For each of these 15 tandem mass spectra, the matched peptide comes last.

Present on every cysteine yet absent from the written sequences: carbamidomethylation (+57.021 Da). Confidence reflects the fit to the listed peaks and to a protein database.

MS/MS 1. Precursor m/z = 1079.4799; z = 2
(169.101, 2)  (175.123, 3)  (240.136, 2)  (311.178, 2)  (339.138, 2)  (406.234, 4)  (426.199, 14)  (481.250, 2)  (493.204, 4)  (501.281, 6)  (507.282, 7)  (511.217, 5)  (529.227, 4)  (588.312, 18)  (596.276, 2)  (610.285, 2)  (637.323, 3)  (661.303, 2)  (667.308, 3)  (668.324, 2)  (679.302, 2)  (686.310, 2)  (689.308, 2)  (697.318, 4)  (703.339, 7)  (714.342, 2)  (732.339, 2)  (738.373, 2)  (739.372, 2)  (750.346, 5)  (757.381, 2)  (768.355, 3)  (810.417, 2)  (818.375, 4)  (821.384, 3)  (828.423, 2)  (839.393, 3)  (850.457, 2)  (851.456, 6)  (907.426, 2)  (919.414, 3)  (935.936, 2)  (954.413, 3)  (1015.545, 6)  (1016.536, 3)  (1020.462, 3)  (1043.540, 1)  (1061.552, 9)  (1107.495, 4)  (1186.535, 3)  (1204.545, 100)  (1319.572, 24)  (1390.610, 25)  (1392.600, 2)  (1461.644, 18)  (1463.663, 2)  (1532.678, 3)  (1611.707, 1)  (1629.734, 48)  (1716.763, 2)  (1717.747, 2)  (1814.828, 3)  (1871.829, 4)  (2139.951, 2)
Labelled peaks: y5 501.281, y6 +S 588.312, y7 +D 703.339, y8 +D 818.375, y9 +T 919.414, y10 +T 1020.462, y11 +S 1107.495, y12 +P 1204.545, y13 +D 1319.572, y14 +A 1390.610, y15 +A 1461.644, y16 +A 1532.678, y17 +P 1629.734, y18 +S 1716.763, y19++ +P 907.426, y20++ +G 935.936, b6 529.227, b8 +PA 697.318, b9 +A 768.355, b10 +A 839.393, b11 +D 954.413, y7-NH3 686.310, y12-H2O 1186.535, b6-H2O 511.217, b8-H2O 679.302, b9-H2O 750.346, b10-H2O 821.384, int. PAA 240.136, int. PAAAD 426.199
Top candidate: TADGPSPAAADPSTTDDSPSAAR (99%)
Calculated monoisotopic mass: 2156.9458 Da
Observed mass: 2156.945 Da

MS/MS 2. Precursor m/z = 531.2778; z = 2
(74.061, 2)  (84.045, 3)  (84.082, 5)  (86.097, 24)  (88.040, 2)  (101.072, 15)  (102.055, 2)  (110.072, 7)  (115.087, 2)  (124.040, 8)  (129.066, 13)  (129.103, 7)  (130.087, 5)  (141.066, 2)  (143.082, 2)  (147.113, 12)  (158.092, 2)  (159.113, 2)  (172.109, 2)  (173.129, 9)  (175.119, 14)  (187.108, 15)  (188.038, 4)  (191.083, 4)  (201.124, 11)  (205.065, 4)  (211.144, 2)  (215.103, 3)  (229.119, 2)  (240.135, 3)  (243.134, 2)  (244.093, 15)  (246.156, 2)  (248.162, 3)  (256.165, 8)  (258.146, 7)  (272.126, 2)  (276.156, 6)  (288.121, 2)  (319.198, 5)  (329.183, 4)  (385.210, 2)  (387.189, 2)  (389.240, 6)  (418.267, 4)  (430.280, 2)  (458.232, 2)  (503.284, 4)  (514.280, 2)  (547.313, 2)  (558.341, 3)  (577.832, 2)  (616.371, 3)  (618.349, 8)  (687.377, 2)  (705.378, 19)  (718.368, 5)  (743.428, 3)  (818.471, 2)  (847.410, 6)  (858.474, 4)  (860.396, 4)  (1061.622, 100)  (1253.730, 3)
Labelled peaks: y1 +K 147.113, y2 +T 248.162, y3 +A 319.198, y4 +V 418.267, y5 +E 547.313, y6 +A 618.349, y7 +S 705.378, y8 +L 818.471, b2 +GA 129.066, b3 +D 244.093, y1-H2O 129.103, y1-NH3 130.087, y7-H2O 687.377, a2 101.072, int. SAE 288.121, int. ADLS 387.189, immonium T 74.061, immonium E-H2O 84.045, immonium K-NH3 84.082, immonium L/I 86.097, immonium D 88.040, immonium E 102.055
Top candidate: GADLSAEVATK (99%)
Calculated monoisotopic mass: 1060.5401 Da
Observed mass: 1060.541 Da

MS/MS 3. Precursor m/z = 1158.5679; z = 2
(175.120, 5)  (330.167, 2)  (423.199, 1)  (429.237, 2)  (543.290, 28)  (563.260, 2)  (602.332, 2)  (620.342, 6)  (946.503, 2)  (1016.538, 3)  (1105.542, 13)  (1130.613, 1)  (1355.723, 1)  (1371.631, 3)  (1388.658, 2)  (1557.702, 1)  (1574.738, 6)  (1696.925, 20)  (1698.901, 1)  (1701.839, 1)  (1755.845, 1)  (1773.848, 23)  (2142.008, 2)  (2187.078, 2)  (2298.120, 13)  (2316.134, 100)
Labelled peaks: y1 +R 175.120, y5 543.290, y10 1105.542, y13 +PAD 1388.658, y14 +W 1574.738, y20 2187.078, b3 +ESL 330.167, b4 +V 429.237, b16 1773.848, b20 2142.008, y13-NH3 1371.631, y14-NH3 1557.702, b16-H2O 1755.845, precursor 2316.134
Top candidate: ESLVIAEWPADSGFRDPAAER (90%)
Calculated monoisotopic mass: 2315.1182 Da
Observed mass: 2315.121 Da

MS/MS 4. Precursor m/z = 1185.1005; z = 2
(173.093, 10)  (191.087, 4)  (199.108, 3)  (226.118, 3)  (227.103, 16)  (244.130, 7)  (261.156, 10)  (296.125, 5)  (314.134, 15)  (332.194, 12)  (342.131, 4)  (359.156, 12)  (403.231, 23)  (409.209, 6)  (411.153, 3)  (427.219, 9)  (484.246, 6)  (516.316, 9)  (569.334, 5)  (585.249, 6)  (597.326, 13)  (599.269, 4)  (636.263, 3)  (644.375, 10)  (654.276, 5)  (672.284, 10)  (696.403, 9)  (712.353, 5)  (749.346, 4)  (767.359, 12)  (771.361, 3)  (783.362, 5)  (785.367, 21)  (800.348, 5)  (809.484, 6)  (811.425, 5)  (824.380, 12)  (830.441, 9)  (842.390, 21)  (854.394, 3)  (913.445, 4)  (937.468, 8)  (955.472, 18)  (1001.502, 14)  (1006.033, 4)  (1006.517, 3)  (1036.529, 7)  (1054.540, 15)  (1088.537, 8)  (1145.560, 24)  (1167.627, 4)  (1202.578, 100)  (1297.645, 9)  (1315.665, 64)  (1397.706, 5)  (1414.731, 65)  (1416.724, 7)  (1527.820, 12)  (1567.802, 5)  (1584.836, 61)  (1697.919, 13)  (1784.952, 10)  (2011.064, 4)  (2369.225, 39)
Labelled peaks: y2 +NK 261.156, y3 +A 332.194, y4 +A 403.231, y5 +I 516.316, y6 +Q 644.375, y8 +GE 830.441, y10 +GN 1001.502, y11 +S 1088.537, y12 +G 1145.560, y13 +G 1202.578, y14 +I 1315.665, y15 +V 1414.731, y16 +I 1527.820, y17 +G 1584.836, y18 +L 1697.919, y19 +S 1784.952, y21 +PE 2011.064, y21++ 1006.033, b2 +TA 173.093, b3 +A 244.130, b4 +D 359.156, b6 +PE 585.249, b7 +S 672.284, b8 +L 785.367, b9 +G 842.390, b10 +I 955.472, b11 +V 1054.540, b12 +I 1167.627, y14-H2O 1297.645, y15-NH3 1397.706, y17-NH3 1567.802, b3-H2O 226.118, b7-H2O 654.276, b8-H2O 767.359, b9-H2O 824.380, b10-H2O 937.468, b11-H2O 1036.529, int. PE-CO 199.108, int. PE 227.103, int. PES-H2O 296.125, int. PES 314.134, int. DPE 342.131, int. PESL 427.219, int. PESLGI 597.326
Top candidate: TAADPESLGIVIGGSGNGEQIAANK (99%)
Calculated monoisotopic mass: 2368.1870 Da
Observed mass: 2368.186 Da

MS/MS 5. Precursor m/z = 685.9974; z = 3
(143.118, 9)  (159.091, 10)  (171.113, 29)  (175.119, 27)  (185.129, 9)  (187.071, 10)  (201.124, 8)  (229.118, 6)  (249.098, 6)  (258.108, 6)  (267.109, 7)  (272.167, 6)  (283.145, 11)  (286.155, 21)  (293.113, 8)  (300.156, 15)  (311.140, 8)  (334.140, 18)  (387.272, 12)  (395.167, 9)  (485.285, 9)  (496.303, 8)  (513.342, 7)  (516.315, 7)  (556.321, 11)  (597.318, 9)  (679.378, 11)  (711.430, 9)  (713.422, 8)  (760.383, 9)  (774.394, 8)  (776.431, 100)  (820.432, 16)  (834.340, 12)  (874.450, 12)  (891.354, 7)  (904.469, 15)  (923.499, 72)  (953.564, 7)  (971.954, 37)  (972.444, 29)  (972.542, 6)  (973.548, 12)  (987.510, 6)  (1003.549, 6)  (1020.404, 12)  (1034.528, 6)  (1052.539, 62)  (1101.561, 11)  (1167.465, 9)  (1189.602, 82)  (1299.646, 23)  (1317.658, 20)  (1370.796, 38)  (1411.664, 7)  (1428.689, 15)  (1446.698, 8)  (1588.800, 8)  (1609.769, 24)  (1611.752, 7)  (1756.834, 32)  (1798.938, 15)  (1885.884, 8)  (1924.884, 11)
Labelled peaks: y1 +R 175.119, y3 +IV 387.272, y4 +E 516.315, y5 +Y 679.378, y6 +P 776.431, y7 +F 923.499, y8 +E 1052.539, y9 +H 1189.602, y10 +Q 1317.658, y11 +E 1446.698, y12 +Y 1609.769, y13 +F 1756.834, y14 +E 1885.884, y15++ +G 971.954, b2 +IG 171.113, b3 +E 300.156, y8-H2O 1034.528, y10-H2O 1299.646, y11-H2O 1428.689, y15-H2O 1924.884, a2 143.118, int. GE 187.071, int. HE-H2O 249.098, int. EQ 258.108, int. HE 267.109, int. FY-CO 283.145, int. YE 293.113, int. FY 311.140, int. GEF 334.140, int. EQH 395.167
Top candidate: IGEFYEQHEFPYEIVR (99%)
Calculated monoisotopic mass: 2054.9738 Da
Observed mass: 2054.970 Da

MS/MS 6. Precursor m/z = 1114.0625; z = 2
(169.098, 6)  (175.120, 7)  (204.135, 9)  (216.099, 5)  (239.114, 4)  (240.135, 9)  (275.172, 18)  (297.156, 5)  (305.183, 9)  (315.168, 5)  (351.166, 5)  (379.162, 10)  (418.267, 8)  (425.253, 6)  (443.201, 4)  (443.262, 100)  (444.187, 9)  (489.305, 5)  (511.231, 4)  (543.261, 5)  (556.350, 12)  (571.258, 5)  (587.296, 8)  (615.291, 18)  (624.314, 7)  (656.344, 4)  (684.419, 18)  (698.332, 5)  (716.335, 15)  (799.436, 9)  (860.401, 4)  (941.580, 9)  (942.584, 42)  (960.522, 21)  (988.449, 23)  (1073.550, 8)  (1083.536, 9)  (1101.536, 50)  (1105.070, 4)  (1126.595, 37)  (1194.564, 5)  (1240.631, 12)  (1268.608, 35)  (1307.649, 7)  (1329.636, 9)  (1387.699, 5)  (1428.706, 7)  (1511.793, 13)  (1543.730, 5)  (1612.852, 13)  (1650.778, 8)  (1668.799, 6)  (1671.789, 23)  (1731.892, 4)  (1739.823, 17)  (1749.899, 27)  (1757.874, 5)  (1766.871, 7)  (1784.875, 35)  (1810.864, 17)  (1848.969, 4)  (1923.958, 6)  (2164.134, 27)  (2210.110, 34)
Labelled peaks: y2 +GK 204.135, y3 +A 275.172, y5 +PA 443.262, y6 +L 556.350, y9 +DGA 799.436, y12 +PMV 1126.595, y16 1511.793, y17 +T 1612.852, y18 +H 1749.899, y19 +V 1848.969, b3 +SGA 216.099, b4 +Y 379.162, b6 +VH 615.291, b7 +T 716.335, b9 +SG 860.401, b10 +Q 988.449, b11 +L 1101.536, b13 +PM 1329.636, b14 +V 1428.706, b15 +D 1543.730, b17 +GA 1671.789, b18 +L 1784.875, y18-H2O 1731.892, b7-H2O 698.332, b11-H2O 1083.536, b18-H2O 1766.871, a4 351.166, a6 587.296, precursor-H2O++ 1105.070, int. PA 169.098, int. HT 239.114, int. PAA 240.135, int. PAAG 297.156, int. PMVDGA 571.258
Top candidate: SGAYVHTSGQLPMVDGALPAAGK (99%)
Calculated monoisotopic mass: 2226.1103 Da
Observed mass: 2226.110 Da

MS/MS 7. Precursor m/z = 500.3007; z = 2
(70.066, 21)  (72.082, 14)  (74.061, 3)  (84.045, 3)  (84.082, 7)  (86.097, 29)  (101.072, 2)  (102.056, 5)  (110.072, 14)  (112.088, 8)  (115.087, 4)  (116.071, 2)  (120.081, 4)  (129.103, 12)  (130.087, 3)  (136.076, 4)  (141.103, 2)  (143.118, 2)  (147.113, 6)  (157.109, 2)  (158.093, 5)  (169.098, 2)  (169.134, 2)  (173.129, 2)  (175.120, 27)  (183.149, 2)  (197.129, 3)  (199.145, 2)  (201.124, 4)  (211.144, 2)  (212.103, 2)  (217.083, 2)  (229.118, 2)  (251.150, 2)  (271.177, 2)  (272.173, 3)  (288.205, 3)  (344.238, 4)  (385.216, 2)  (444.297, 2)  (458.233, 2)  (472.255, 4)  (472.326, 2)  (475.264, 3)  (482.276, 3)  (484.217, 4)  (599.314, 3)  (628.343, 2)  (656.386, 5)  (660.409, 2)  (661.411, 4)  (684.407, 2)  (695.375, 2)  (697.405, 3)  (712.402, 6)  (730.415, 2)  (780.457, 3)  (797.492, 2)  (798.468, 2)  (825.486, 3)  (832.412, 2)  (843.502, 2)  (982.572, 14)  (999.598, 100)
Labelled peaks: y1 +R 175.120, y2 +I 288.205, y4 +AL 472.326, y6 +EE 730.415, y7 +L 843.502, b5 599.314, b6 +L 712.402, b7 +I 825.486, y1-H2O 157.109, y1-NH3 158.093, y2-NH3 271.177, b6-NH3 695.375, a6 684.407, a7 797.492, precursor 999.598, immonium E-H2O 84.045, immonium L/I 86.097, immonium E 102.056, immonium R-NH3 112.088
Top candidate: RLEEALIR (99%)
Calculated monoisotopic mass: 998.5873 Da
Observed mass: 998.587 Da

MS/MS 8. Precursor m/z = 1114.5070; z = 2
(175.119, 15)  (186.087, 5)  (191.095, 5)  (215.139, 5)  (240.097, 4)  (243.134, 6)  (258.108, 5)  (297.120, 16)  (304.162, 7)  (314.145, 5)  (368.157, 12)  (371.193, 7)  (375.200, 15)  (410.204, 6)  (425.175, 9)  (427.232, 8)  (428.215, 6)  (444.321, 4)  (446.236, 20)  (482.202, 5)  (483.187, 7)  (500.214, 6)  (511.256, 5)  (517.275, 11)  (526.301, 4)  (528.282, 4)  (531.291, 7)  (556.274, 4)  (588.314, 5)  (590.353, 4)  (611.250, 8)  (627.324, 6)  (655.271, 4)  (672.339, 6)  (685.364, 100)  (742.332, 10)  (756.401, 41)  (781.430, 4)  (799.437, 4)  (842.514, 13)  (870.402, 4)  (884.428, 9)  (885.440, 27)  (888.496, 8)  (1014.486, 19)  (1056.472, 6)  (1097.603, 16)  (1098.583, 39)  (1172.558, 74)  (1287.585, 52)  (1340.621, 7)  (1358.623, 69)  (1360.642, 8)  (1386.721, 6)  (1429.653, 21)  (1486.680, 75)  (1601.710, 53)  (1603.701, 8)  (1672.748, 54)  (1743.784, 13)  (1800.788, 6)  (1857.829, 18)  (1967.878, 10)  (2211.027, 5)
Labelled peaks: y1 +R 175.119, y2 +E 304.162, y3 +A 375.200, y4 +A 446.236, y5 +A 517.275, y6 +A 588.314, y7 +P 685.364, y8 +A 756.401, y9 +E 885.440, y10 +E 1014.486, y12 +GT 1172.558, y13 +D 1287.585, y14 +A 1358.623, y15 +A 1429.653, y16 +G 1486.680, y17 +D 1601.710, y18 +A 1672.748, y19 +A 1743.784, y20 +G 1800.788, y21 +G 1857.829, b2 +LE 243.134, b3 +Q 371.193, b4 +G 428.215, b6 +GA 556.274, b8 +AD 742.332, b10 +GA 870.402, b12 +AD 1056.472, y14-H2O 1340.621, y22-H2O 1967.878, b4-H2O 410.204, a2 215.139, a6 528.282, int. QG 186.087, int. EQ-H2O 240.097, int. EQ 258.108, int. QGGA 314.145, int. PAAAAE 511.256
Top candidate: LEQGGAADGAADGTEEAPAAAAER (99%)
Calculated monoisotopic mass: 2226.9989 Da
Observed mass: 2226.999 Da

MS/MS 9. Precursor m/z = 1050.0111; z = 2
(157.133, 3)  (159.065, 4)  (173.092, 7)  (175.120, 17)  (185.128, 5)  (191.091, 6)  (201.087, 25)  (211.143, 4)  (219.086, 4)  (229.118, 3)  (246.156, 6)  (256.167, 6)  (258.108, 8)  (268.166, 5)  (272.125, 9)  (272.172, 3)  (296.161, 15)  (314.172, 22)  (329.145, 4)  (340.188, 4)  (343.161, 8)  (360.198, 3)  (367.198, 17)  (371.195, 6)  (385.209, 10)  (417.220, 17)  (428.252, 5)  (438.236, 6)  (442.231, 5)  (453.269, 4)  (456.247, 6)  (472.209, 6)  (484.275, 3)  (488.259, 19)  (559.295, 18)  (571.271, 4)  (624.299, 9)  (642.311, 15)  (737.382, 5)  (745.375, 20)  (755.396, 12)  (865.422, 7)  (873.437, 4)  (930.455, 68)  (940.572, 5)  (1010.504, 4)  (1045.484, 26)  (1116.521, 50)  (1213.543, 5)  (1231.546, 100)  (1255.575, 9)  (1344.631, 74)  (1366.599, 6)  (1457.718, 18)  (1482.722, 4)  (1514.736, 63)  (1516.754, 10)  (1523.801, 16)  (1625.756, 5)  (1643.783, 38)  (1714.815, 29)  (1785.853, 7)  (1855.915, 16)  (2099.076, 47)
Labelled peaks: y1 +R 175.120, y2 +A 246.156, y3 +N 360.198, y4 +G 417.220, y5 +A 488.259, y6 +A 559.295, y7 +W 745.375, y8 +Q 873.437, y9 +G 930.455, y10 +D 1045.484, y11 +A 1116.521, y12 +D 1231.546, y13 +I 1344.631, y14 +L 1457.718, y15 +G 1514.736, y16 +E 1643.783, y17 +A 1714.815, y18 +A 1785.853, b2 +EA 201.087, b3 +L 314.172, b4 +A 385.209, b5 +A 456.247, b7 +EG 642.311, b8 +L 755.396, y12-H2O 1213.543, y16-H2O 1625.756, b3-H2O 296.161, b4-H2O 367.198, b5-H2O 438.236, b7-H2O 624.299, b8-H2O 737.382, a2 173.092, a5 428.252, int. AL-CO 157.133, int. AL 185.128, int. ID 229.118, int. ALA 256.167, int. AEG 258.108, int. AAE 272.125, int. AAEG 329.145, int. AEGL 371.195
Top candidate: EALAAEGLIDADGQWAAGNAR (99%)
Calculated monoisotopic mass: 2098.0079 Da
Observed mass: 2098.008 Da

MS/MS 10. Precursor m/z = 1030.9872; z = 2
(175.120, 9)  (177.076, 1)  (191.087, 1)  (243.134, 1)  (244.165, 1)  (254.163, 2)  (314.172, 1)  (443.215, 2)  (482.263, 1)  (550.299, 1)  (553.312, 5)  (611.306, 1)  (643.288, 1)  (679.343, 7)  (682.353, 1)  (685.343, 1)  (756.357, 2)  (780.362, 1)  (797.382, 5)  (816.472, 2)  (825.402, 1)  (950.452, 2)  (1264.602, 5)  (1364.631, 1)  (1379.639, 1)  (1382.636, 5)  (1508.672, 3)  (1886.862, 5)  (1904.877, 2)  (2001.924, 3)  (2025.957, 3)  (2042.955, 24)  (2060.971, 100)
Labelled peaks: y1 +R 175.120, y4 +FID 550.299, y5 +E 679.343, y10 1264.602, y11 +D 1379.639, y12 +E 1508.672, y16 1904.877, b2 +RP 254.163, b5 +LAD 553.312, b6 +E 682.353, b7 +D 797.382, b12 1382.636, b16 1886.862, b7-NH3 780.362, b12-H2O 1364.631, precursor 2060.971
Top candidate: RPLADEDAYHVDEFIDR (99%)
Calculated monoisotopic mass: 2059.9599 Da
Observed mass: 2059.960 Da

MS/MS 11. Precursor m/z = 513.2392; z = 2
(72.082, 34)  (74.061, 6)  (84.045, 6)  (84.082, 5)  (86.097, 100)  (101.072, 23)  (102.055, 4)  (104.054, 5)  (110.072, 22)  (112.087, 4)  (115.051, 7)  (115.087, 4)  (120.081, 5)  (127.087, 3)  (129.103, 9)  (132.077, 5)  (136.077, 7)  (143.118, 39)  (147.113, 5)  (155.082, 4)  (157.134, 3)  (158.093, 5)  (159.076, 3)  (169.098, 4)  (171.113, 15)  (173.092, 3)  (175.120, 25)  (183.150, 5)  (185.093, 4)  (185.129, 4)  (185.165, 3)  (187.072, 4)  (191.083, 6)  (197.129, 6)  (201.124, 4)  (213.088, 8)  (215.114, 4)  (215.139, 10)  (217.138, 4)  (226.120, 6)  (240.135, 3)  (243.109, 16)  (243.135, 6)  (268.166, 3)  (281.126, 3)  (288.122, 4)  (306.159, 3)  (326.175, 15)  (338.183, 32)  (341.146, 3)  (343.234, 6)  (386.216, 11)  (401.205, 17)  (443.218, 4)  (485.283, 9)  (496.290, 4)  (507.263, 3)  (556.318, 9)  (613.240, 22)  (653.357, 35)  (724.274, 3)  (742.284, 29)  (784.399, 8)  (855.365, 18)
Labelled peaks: y1 +R 175.120, y2 +Y 338.183, y4 +CD 613.240, y5 +E 742.284, y6 +L 855.365, b2 +GL 171.113, y1-NH3 158.093, y5-H2O 724.274, a2 143.118, int. LE-CO 215.139, int. LE 243.135, immonium E-H2O 84.045, immonium L/I 86.097, immonium E 102.055, immonium R-NH3 112.087, immonium Y 136.077
Top candidate: GLLECDYR (99%)
Calculated monoisotopic mass: 1024.4648 Da
Observed mass: 1024.464 Da

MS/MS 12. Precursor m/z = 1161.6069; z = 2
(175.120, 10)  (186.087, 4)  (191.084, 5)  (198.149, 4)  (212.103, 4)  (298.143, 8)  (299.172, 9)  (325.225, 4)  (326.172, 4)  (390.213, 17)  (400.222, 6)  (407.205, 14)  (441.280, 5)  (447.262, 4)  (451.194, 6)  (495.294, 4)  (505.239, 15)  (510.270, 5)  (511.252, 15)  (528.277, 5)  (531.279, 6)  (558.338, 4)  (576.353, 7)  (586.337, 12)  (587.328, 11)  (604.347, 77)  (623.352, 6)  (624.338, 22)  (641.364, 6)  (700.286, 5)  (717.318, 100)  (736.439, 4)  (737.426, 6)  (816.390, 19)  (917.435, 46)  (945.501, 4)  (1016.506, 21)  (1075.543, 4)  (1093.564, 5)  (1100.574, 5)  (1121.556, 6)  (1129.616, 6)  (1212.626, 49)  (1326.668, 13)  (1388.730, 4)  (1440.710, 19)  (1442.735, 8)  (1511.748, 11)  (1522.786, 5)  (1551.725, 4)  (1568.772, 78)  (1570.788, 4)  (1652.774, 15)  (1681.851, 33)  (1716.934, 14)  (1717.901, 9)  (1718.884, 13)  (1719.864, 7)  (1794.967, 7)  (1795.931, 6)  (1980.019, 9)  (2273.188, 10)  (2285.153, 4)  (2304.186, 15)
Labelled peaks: y1 +R 175.120, y3 +SQ 390.213, y4 +D 505.239, y6 +PD 717.318, y7 +V 816.390, y8 +T 917.435, y9 +V 1016.506, y11 +PV 1212.626, y12 +N 1326.668, y13 +N 1440.710, y14 +A 1511.748, y15 +G 1568.772, y16 +I 1681.851, y19 +GQL 1980.019, b4 400.222, b5 +Q 528.277, b6 +L 641.364, y6-NH3 700.286, b2-H2O 212.103, b3-NH3 326.172, b5-H2O 510.270, b5-NH3 511.252, b6-H2O 623.352, b6-NH3 624.338, b7-H2O 736.439, b7-NH3 737.426, b11-NH3 1093.564, int. GQ 186.087, int. LGQ 299.172
Top candidate: QTLGQLIGANNPVVTVPDDSQR (99%)
Calculated monoisotopic mass: 2321.1975 Da
Observed mass: 2321.199 Da

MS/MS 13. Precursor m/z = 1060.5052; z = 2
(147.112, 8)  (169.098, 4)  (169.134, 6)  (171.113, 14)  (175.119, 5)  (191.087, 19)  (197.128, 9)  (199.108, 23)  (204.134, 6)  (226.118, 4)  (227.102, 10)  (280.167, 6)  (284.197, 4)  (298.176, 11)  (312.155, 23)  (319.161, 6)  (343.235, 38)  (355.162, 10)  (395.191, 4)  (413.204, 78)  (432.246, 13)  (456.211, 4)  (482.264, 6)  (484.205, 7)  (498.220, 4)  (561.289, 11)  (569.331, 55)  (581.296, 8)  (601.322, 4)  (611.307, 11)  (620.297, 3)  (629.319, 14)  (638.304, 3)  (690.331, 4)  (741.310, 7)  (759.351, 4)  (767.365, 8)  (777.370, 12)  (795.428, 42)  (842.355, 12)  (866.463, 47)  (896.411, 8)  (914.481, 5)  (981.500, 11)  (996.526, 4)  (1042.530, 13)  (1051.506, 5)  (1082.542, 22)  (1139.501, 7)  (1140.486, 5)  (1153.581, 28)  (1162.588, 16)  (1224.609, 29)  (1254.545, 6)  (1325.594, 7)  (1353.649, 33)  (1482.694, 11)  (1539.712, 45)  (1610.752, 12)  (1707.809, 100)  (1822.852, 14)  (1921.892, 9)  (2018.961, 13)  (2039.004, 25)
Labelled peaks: y1 +K 147.112, y3 +PV 343.235, y5 +PE 569.331, y7 +PE 795.428, y8 +A 866.463, y9 +D 981.500, y10 +T 1082.542, y11 +A 1153.581, y12 +A 1224.609, y13 +E 1353.649, y14 +E 1482.694, y15 +G 1539.712, y16 +A 1610.752, y17 +P 1707.809, y18 +D 1822.852, y19 +V 1921.892, y20 +P 2018.961, b2 +TP 199.108, b3 +V 298.176, b4 +D 413.204, b6 +PA 581.296, b7 +G 638.304, b8 +E 767.365, b9 +E 896.411, b12 +AAT 1139.501, b13 +D 1254.545, b14 +A 1325.594, b3-H2O 280.167, b4-H2O 395.191, b7-H2O 620.297, a2 171.113, precursor-H2O++ 1051.506, int. PA 169.098, int. PV-CO 169.134, int. PV 197.128, int. PAG 226.118, int. PE 227.102, int. PVD 312.155, int. PAGE 355.162, int. PAGEE 484.205
Top candidate: TPVDPAGEEAATDAPEPEPVK (99%)
Calculated monoisotopic mass: 2118.9957 Da
Observed mass: 2118.996 Da

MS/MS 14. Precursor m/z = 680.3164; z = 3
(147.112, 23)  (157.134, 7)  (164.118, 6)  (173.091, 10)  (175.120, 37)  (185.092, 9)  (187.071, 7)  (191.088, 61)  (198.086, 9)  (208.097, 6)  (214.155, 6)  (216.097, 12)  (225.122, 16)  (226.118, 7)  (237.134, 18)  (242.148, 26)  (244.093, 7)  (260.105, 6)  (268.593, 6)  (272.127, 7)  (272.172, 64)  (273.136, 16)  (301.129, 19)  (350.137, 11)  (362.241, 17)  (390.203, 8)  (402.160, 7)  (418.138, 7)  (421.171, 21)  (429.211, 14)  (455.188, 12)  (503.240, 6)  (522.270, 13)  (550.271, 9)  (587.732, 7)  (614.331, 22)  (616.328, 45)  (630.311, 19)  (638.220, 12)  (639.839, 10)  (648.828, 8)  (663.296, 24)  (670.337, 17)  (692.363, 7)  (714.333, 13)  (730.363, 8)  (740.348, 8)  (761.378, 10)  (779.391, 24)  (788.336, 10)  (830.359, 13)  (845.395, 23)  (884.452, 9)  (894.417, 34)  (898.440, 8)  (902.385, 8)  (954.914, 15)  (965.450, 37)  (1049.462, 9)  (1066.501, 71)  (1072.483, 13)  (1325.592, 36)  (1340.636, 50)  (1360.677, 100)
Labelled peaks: y1 +K 147.112, y3 +SK 362.241, y7 692.363, y8 +S 779.391, y8++ 390.203, y9 +D 894.417, y10 +A 965.450, y11 +T 1066.501, y13 +MQ 1325.592, y13++ 663.296, b2 +IQ 242.148, b7 714.333, b8 +M 845.395, y8-H2O 761.378, y11-NH3 1049.462, y15-H2O++ 740.348, y19-NH3++ 954.914, b2-NH3 225.122, a2 214.155, int. GGT-H2O 198.086, int. GGT 216.097, int. DANT 402.160
Top candidate: IQDANTAMQTADSGGTDSKK (99%)
Calculated monoisotopic mass: 2037.9273 Da
Observed mass: 2037.927 Da

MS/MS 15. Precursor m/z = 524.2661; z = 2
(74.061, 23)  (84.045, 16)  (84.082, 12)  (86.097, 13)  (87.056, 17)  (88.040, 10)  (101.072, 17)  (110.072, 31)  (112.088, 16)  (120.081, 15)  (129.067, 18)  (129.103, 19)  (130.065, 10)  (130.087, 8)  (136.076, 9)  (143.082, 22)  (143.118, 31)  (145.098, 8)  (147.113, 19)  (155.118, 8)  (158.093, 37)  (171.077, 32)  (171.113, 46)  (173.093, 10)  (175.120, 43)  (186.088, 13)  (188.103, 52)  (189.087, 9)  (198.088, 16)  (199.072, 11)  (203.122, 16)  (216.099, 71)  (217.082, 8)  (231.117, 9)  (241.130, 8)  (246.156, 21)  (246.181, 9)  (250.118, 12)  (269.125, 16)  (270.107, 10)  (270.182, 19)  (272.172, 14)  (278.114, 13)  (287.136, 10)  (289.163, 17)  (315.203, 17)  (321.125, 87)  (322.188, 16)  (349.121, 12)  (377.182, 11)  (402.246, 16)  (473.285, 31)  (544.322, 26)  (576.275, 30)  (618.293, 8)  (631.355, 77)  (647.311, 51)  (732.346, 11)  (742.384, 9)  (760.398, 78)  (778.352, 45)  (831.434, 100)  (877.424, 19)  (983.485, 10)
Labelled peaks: y1 +R 175.120, y6 576.275, y7 +A 647.311, y8 +M 778.352, y9 +V 877.424, b2 +AV 171.113, b3 +V 270.182, y1-NH3 158.093, a2 143.118, int. AGG 186.088, immonium T 74.061, immonium E-H2O 84.045, immonium R-NH3 112.088
Top candidate: AVVMAGGEGTR (95%)
Calculated monoisotopic mass: 1046.5179 Da
Observed mass: 1046.518 Da
Further peaks fit a co-eluting peptide: NTAESAALGGR/2 at m/z 523.76, with b2 216.099, b3 287.136, y3 289.163, y4 402.246, y5 473.285, y6 544.322, y7 631.355, y8 760.398, y9 831.434

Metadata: Derived from Streptomyces rimosus subsp. rimosus. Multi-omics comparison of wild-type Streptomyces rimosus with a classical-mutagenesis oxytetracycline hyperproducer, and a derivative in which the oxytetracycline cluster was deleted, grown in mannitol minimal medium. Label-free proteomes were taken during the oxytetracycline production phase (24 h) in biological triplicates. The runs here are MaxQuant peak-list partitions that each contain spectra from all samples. Cleavage enzyme: trypsin. Measurements were performed with Q Exactive HF as the instrument. Charge deconvolution was applied to those fragments whose charge was readable.